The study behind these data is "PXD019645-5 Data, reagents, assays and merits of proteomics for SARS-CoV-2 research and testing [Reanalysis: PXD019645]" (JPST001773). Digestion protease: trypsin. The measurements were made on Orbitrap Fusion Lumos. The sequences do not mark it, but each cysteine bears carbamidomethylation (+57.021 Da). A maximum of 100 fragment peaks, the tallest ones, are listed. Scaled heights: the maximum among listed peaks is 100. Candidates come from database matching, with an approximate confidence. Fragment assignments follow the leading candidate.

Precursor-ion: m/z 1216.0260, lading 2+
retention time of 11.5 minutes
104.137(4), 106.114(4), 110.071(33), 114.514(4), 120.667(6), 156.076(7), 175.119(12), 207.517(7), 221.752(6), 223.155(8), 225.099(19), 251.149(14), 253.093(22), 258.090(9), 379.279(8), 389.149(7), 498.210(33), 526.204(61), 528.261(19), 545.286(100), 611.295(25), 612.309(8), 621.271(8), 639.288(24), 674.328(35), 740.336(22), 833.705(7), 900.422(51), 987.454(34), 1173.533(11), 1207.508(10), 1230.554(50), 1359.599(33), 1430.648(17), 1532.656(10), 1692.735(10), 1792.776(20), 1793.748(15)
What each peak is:
175.119: y1
545.286: y4
674.328: y5
900.422: y7
987.454: y8
1173.533: y9
1230.554: y10
1359.599: y11
1430.648: y12
1792.776: y15
389.149: b3
526.204: b4
639.288: b5
740.336: b6
528.261: y4-NH3
621.271: b5-H2O
498.210: a4
611.295: a5
1207.508: precursor-NH3++
223.155: int(HL-CO)
225.099: int(DH-CO)
251.149: int(HL)
253.093: int(DH)
258.090: int(PC)
110.071: immonium H
Top hit: SWDHLTCTAEGWSPEEPCLR
Chance of being right: 99%
Modifications: only the fixed ones | Formula: C104H151N29O35S2 | Theoretical neutral mass: 2430.0369 Da | Error: +0.2 ppm | Intensity explained: 88% | Neutral mass: 2430.037 Da | Order not shown by the fragments: S1-D3, C7-T8, P14-E15, P17-L19